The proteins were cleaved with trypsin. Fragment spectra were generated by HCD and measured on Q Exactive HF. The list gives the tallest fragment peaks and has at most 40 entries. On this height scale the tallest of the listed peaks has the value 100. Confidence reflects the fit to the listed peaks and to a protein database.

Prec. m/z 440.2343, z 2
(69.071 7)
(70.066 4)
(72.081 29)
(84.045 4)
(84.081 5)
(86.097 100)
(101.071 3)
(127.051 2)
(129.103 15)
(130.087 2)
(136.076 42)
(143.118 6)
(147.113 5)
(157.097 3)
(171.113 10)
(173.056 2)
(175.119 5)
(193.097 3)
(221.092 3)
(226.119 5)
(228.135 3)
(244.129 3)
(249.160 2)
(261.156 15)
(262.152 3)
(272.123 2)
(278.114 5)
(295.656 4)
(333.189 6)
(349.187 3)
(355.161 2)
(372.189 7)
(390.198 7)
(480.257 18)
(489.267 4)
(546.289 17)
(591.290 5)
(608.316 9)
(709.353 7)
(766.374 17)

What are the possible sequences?
IGYGVENK (prob. 90%)

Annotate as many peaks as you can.
86.097 [imm. L/I]; 136.076 [imm. Y]; 72.081 [imm. V]; 766.374 [y7]; 546.289 [y5]; 261.156 [y2]; 129.103 [y1-H2O]; 171.113 [b2]; 372.189 [y3-H2O]; 709.353 [y6]; 390.198 [y3]; 143.118 [a2]; 84.081 [imm. K-NH3]; 278.114 [internal GYG]; 147.113 [y1]; 84.045 [imm. E-H2O]; 489.267 [y4]; 221.092 [internal GY]; 244.129 [y2-NH3]; 157.097 [internal GV]; 193.097 [internal GY-CO]; 130.087 [y1-NH3]
Apparently also in the isolation window: GDVQFASR, charge 2, m/z 440.22; its peaks: 173.056 [b2]; 175.119 [y1]; 262.152 [y2]; 272.123 [b3]; 333.189 [y3]; 480.257 [y4]; 608.316 [y5]